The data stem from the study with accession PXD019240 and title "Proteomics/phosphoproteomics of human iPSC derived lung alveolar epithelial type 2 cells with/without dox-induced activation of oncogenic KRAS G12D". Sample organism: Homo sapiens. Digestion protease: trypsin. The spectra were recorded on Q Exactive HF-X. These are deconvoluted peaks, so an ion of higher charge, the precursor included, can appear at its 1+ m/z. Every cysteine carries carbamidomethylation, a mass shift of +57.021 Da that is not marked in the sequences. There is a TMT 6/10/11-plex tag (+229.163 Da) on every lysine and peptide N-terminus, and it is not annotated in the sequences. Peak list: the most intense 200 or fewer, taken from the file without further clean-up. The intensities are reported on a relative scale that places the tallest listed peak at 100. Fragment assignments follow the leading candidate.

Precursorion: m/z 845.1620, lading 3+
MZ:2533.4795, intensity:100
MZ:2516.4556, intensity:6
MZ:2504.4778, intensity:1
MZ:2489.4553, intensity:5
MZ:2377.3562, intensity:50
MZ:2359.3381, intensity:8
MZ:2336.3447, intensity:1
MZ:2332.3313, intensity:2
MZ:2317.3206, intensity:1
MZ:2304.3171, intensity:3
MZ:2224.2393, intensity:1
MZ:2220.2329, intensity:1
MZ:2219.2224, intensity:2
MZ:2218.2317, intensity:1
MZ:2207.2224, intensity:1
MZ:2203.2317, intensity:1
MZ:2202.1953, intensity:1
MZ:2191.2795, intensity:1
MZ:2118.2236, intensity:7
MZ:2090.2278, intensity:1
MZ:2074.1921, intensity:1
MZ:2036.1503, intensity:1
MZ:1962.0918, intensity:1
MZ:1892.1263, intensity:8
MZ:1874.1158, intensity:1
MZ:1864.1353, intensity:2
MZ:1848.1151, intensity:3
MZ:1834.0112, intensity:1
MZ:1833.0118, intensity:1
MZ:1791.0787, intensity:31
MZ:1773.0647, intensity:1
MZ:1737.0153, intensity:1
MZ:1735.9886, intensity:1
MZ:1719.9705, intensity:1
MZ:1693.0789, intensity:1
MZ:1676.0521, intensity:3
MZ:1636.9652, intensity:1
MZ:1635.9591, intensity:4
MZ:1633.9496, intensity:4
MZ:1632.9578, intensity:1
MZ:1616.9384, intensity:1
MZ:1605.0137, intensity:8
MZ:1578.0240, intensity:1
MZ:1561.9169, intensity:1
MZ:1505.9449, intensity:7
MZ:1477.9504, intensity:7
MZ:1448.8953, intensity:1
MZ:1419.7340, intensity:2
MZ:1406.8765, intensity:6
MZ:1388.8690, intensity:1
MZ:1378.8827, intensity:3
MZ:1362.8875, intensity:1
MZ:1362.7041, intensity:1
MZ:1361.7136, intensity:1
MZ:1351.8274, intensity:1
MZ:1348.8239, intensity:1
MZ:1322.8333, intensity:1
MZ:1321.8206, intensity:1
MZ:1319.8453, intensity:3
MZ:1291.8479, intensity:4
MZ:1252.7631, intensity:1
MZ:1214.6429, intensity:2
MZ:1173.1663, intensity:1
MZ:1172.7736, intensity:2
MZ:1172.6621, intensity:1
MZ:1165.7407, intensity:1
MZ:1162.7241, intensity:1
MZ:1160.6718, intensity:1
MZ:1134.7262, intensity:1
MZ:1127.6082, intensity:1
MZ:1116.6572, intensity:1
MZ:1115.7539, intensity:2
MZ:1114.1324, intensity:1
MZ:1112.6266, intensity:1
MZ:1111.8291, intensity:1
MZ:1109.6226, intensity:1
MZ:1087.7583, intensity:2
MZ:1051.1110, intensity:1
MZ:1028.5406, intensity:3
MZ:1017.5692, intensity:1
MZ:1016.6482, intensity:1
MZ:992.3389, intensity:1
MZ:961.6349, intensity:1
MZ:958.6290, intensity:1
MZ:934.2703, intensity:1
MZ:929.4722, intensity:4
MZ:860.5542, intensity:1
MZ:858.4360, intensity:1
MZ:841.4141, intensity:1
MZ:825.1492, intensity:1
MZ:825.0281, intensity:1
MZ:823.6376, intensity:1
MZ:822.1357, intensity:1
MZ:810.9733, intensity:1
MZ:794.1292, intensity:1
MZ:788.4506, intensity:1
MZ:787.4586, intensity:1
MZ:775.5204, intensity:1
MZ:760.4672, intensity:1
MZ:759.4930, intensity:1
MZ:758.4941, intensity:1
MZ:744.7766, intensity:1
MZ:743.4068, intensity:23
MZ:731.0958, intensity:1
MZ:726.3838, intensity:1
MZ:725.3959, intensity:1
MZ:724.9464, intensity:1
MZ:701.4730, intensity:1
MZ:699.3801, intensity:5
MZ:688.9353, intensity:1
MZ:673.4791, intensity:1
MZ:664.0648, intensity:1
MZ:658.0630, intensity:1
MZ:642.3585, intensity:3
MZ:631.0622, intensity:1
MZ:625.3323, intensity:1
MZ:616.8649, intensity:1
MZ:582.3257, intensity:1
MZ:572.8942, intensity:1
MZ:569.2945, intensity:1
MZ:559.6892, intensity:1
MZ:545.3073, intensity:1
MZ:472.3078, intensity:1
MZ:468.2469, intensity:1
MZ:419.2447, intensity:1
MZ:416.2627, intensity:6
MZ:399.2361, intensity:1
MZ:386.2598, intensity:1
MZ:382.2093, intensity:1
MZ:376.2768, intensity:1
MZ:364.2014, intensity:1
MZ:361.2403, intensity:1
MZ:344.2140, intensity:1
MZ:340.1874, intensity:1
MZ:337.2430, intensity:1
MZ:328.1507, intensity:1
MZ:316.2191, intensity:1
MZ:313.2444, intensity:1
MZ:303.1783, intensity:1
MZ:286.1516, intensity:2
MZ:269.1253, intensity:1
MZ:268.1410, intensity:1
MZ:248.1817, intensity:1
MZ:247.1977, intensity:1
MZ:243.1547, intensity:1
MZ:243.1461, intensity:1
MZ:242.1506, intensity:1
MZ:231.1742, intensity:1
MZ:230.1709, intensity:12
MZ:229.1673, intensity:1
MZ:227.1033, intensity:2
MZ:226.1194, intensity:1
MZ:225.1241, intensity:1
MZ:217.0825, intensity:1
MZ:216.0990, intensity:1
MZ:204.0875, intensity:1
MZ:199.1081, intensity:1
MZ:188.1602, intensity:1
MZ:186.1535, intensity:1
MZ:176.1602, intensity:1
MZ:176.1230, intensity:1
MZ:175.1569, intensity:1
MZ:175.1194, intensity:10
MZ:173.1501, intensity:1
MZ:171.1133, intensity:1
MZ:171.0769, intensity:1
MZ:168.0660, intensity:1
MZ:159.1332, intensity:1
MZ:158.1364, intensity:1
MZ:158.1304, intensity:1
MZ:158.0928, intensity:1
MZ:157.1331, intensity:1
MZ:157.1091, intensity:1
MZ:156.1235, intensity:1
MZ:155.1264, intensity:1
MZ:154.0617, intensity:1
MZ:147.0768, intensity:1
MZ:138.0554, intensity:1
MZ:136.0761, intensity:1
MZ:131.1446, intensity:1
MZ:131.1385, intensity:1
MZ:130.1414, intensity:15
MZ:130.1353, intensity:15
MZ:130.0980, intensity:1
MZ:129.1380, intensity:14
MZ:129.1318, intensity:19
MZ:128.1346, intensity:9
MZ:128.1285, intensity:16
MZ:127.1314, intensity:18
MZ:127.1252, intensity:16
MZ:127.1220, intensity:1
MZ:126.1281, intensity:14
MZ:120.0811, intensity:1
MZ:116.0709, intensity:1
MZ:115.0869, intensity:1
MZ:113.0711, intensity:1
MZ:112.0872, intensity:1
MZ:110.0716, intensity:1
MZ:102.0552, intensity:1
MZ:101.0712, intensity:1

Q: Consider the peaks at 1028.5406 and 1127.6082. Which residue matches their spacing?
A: The two peaks differ by 99.0676; this matches valine (V), residue mass 99.0684.

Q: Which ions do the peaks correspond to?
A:
175.1194 → y1
303.1783 → y2
416.2627 → y3
545.3073 → y4
642.3585 → y5
743.4068 → y6
858.4360 → y7
929.4722 → y8
1028.5406 → y9
1127.6082 → y10
1214.6429 → y11
1361.7136 → y12
1833.0118 → y15
344.2140 → b1
701.4730 → b2
758.4941 → b3
1115.7539 → b4
1172.7736 → b5
1319.8453 → b6
1406.8765 → b7
1505.9449 → b8
1605.0137 → b9
1676.0521 → b10
1791.0787 → b11
1892.1263 → b12
2118.2236 → b14
157.1091 → y1-H2O
158.0928 → y1-NH3
286.1516 → y2-NH3
399.2361 → y3-NH3
625.3323 → y5-NH3
725.3959 → y6-H2O
726.3838 → y6-NH3
841.4141 → y7-NH3
1388.8690 → b7-H2O
1773.0647 → b11-H2O
1874.1158 → b12-H2O
1051.1110 → b14-NH3++
316.2191 → a1
673.4791 → a2
1087.7583 → a4
1291.8479 → a6
1378.8827 → a7
1477.9504 → a8
1864.1353 → a12
2090.2278 → a14
2533.4795 → p
328.1507 → internal-TPE
340.1874 → internal-PEL
468.2469 → internal-PELQ
472.3078 → internal-GKG
101.0712 → imm Q
102.0552 → imm E
112.0872 → imm R-NH3
120.0811 → imm F
230.1709 → whole tag
126.1281 → tag reporter
127.1220 → tag reporter
127.1252 → tag reporter
127.1314 → tag reporter
128.1285 → tag reporter
128.1346 → tag reporter
129.1318 → tag reporter
129.1380 → tag reporter
130.1353 → tag reporter
130.1414 → tag reporter
131.1385 → tag reporter
131.1446 → tag reporter
176.1230 → y1 iso1
231.1742 → whole tag iso1
1834.0112 → y15 iso1

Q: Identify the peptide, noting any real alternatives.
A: NKGKGFSVVADTPELQR
Probability: 0.99

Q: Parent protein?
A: LIM and SH3 domain protein 1 (LASP1, Q14847), residues 93 to 109.